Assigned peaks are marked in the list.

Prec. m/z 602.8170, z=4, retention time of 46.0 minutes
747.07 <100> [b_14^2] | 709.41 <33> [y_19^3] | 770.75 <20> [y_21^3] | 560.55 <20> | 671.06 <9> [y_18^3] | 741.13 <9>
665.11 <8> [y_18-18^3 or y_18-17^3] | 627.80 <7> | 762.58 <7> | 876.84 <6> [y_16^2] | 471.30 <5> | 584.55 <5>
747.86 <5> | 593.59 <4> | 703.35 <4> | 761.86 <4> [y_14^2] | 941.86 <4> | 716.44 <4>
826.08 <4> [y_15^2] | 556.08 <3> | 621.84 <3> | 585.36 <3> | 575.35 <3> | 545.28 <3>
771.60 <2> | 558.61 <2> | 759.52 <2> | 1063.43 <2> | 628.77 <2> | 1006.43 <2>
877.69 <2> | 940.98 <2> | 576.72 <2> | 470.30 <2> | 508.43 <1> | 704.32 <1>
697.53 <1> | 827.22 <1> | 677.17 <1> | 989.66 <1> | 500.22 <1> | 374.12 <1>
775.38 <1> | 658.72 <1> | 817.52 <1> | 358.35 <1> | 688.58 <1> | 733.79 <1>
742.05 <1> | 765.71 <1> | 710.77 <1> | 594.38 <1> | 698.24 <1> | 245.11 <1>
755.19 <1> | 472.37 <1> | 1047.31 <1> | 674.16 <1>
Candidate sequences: {"VALDEETQGLVHISEVTHGFVK": "99%"}
Modifications: none | Molecular formula: C107H170N28O35 | Matched intensity: 57% | Bonds covered: 7 of 21 | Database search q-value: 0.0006 | Protein: General stress protein 13 (yugI, P80870) | Species: Bacillus subtilis | Cleavage: one end was not made by the enzyme | Order not fixed by the main ion series: A2-L3, G9-S14, E15-K22

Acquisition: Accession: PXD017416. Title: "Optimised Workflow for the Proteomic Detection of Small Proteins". Organism of origin: Bacillus subtilis subsp. subtilis str. 168. Cells sonicated; optional small-protein enrichment on 8.5 nm pore styrene-divinylbenzene resin; TCEP/iodoacetamide; digestion with trypsin, Lys-C or Arg-C (RapiGest in main experiment); C18 tips; nanoLC C18 20 cm; top20 CID on Orbitrap Elite or top10 HCD on Q Exactive. Recorded for this sample: strain: 168 trp+; material: cells (intracellular proteins); extract: Lys-C digest; method: LTQ Orbitrap Elite, CID. The protease used was trypsin. Fragmentation was carried out by CID. Fragment m/z values are accurate only to about 0.5.